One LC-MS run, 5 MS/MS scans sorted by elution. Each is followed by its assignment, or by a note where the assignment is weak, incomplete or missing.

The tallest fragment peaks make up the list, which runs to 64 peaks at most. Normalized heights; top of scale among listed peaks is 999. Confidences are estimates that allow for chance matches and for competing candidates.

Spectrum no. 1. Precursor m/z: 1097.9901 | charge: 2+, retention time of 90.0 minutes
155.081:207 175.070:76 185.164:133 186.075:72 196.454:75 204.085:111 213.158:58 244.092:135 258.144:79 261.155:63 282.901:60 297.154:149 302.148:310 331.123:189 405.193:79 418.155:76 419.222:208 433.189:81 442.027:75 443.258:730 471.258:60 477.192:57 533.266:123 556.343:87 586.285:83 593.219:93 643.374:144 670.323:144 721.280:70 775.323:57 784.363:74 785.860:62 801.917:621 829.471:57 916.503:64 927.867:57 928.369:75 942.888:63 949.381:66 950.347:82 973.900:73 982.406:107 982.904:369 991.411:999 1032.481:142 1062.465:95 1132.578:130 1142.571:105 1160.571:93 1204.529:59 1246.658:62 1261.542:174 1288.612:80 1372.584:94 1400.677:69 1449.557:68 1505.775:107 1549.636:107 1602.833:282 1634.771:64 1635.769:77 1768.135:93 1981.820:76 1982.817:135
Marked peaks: 261.16 = y3 | 419.22 = y5 | 533.27 = y6 | 670.32 = y7 | 784.36 = y8 | 1032.48 = y10 | 1204.53 = y12 | 1261.54 = y13 | 1549.64 = y15 | 775.32 = y15(2+) | 942.89 = y18(2+) | 1981.82 = y19 | 991.41 = y19(2+) | 213.16 = b2 | 1372.58 = y14-17 | 982.41 = y19-18(2+) | 982.90 = y19-17(2+) | 185.16 = a2 | 302.15 = internal-PGF | 433.19 = internal-PGFM | 593.22 = internal-PGFMC[+57.0215] | 721.28 = internal-PGFMC[+57.0215]Q | 1982.82 = y19+i
Candidates:
- VIPGFMC[+57.0215]QGGDFTNHNGTGGK isolated at M+1 90%

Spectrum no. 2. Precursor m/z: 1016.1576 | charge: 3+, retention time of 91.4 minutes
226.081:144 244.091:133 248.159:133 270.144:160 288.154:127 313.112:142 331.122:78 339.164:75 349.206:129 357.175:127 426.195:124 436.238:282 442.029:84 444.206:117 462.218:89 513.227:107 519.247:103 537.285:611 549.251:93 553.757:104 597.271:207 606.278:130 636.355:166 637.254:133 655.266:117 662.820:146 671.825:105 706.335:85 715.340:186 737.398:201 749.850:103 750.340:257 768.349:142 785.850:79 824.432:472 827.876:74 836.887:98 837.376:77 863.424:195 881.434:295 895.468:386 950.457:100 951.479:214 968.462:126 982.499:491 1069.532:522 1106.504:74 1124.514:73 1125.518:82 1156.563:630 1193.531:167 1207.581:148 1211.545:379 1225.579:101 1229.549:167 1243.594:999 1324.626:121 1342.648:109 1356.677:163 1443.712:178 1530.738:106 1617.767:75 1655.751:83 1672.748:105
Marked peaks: 248.16 = y2 | 349.21 = y3 | 436.24 = y4 | 537.29 = y5 | 636.36 = y6 | 737.40 = y7 | 824.43 = y8 | 895.47 = y9 | 982.50 = y10 | 1069.53 = y11 | 1156.56 = y12 | 1243.59 = y13 | 1356.68 = y14 | 1443.71 = y15 | 1530.74 = y16 | 1617.77 = y17 | 1324.63 = y29(2+) | 768.35 = b9 | 881.43 = b10 | 968.46 = b11 | 1229.55 = b14 | 1342.65 = b15 | 1225.58 = y13-18 | 750.34 = b9-18 | 863.42 = b10-18 | 950.46 = b11-18 | 1124.51 = b13-18 | 1211.55 = b14-18 | 1672.75 = b19-18 | 226.08 = internal-GE[-18.0106]G | 270.14 = internal-SIS-18 | 288.15 = internal-SIS | 1125.52 = b13-18+i
Candidates:
- LLDGE[-18.0106]GGGSISSSSLSSSSLSSSSASTVTSTTK 50%
- LLD[-18.0106]GEGGGSISSSSLSSSSLSSSSASTVTSTTK 20%
- LLDGEGGGS[-18.0106]ISSSSLSSSSLSSSSASTVTSTTK 10%
- anything else 20%

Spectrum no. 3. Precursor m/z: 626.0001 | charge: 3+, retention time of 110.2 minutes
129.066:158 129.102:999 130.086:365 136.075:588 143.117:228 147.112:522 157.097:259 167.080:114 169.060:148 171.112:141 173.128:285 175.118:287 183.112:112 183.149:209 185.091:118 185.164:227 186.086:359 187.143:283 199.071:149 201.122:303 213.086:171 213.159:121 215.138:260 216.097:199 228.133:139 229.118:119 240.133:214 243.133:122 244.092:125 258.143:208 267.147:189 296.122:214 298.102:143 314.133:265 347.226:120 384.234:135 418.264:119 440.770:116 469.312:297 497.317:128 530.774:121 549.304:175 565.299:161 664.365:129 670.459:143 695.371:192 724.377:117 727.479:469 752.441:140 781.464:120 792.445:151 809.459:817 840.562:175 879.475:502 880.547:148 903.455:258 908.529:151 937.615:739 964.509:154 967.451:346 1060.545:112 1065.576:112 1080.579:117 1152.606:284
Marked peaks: 147.11 = y1 | 347.23 = y3 | 418.26 = y4 | 565.30 = y5 | 664.37 = y6 | 967.45 = y9 | 228.13 = b2 | 384.23 = b3 | 497.32 = b4 | 752.44 = b7 | 809.46 = b8 | 908.53 = b9 | 1080.58 = b11 | 129.10 = y1-18 | 130.09 = y1-17 | 201.12 = y4-17(2+) | 903.46 = y9-64 | 781.46 = a8 | 216.10 = internal-SAG
Candidates:
- LNRLPSAGVGDMVM[+15.9949]ATVK isolated at M+1 90%
- LNRLPSAGVGDM[+15.9949]VMATVK isolated at M+1 10%

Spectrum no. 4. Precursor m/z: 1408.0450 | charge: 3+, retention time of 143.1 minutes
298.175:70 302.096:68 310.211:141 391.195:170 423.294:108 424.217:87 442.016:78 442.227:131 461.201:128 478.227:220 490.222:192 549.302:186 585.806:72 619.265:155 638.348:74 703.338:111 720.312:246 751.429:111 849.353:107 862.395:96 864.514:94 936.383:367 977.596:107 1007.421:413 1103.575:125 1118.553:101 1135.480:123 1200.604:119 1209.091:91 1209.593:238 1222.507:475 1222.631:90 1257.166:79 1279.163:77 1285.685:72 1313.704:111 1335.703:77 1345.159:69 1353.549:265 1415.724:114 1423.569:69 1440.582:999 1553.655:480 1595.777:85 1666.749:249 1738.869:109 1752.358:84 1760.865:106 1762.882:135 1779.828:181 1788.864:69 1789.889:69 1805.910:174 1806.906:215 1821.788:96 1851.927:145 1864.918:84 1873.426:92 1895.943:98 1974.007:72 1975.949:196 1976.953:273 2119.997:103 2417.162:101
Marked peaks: 490.22 = y4 | 619.27 = y5 | 720.31 = y6 | 849.35 = y7 | 936.38 = y8 | 1007.42 = y9 | 1135.48 = y10 | 1222.51 = y11 | 1353.55 = y12 | 1440.58 = y13 | 1553.66 = y14 | 1666.75 = y15 | 1779.83 = y16 | 1975.95 = y18 | 2120.00 = y20 | 2417.16 = y23 | 1209.09 = y23(2+) | 391.20 = b3 | 478.23 = b4 | 703.34 = b6 | 461.20 = b4-17 | 298.18 = internal-ISP | 310.21 = internal-PVL | 423.29 = internal-PVLL | 442.23 = internal-PLSGS | 1209.59 = y23(2+)+i | 1976.95 = y18+i
Candidates:
- YNISPQPRETAHLSPIPLSGSPVLLISMSQASETENDNK isolated at M+1 65%
- YNISPQ[+0.9840]PRETAHLSPIPLSGSPVLLISMSQASETENDNK 30%

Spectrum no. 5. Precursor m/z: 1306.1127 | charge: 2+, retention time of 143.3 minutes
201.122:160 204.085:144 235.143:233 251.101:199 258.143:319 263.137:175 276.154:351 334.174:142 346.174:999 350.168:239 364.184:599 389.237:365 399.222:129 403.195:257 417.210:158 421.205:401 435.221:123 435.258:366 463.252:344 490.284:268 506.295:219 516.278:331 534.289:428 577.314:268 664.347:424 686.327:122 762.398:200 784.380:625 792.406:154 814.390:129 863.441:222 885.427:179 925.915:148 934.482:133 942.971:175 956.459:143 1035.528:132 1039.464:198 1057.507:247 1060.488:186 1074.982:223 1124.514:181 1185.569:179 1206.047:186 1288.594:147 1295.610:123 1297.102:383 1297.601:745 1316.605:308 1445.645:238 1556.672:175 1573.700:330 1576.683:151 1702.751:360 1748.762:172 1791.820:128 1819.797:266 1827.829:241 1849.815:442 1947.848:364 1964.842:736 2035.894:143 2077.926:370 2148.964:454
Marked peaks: no ion series assigned
Candidates: unidentified

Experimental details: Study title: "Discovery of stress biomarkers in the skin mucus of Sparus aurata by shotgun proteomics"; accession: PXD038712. Biological source: Sparus aurata. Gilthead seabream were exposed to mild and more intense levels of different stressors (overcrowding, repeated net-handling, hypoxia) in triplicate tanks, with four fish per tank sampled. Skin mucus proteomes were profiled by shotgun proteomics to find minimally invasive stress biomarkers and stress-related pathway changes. Conditions of this sample: material: skin mucus; treatment: hypoxia. Protein cleavage by trypsin. Data acquired on Q Exactive.